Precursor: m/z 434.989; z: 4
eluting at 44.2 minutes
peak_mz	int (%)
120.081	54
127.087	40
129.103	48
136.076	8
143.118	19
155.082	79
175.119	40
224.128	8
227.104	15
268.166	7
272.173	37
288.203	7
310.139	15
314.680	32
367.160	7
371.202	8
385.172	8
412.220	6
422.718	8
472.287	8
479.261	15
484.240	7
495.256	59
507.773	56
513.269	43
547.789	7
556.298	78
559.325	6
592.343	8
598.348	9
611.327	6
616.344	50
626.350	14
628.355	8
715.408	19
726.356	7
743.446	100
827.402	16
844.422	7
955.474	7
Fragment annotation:
internal GP-CO: 127.087
internal GP: 155.082
y1: 175.119
internal PE: 227.104
internal IPG: 268.166
y2: 272.173
y5^2: 314.680
y10^3: 371.202
internal GPET: 385.172
b4: 412.220
y7^2: 422.718
y8^2: 479.261
internal PGLTD: 484.240
b5-H2O: 495.256
y9^2: 507.773
b5: 513.269
y10-NH3^2: 547.789
y10^2: 556.298
y5-NH3: 611.327
b6: 626.350
y5: 628.355
y6-NH3: 726.356
y7-NH3: 827.402
y7: 844.422
Putative IDs:
  KGPETIPGLTDAERPR (prob. 0.99)
Monoisotopic mass: 1735.9217 Da
Intensity explained: 62%
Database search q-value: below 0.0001
Organism: Toxoplasma gondii
Neutral mass: 1735.927 Da

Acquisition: Sample organism: Toxoplasma gondii RH. Sample details: strain: RH; material: tachyzoites (purified from human foreskin fibroblasts); treatment: biotin 160 µM; time: 18 h; medium: D10 medium on human foreskin fibroblasts; extract: streptavidin pull-down of biotinylated proteins, on-bead trypsin digest. enzyme=trypsin. Tandem mass spectra were obtained on Q Exactive.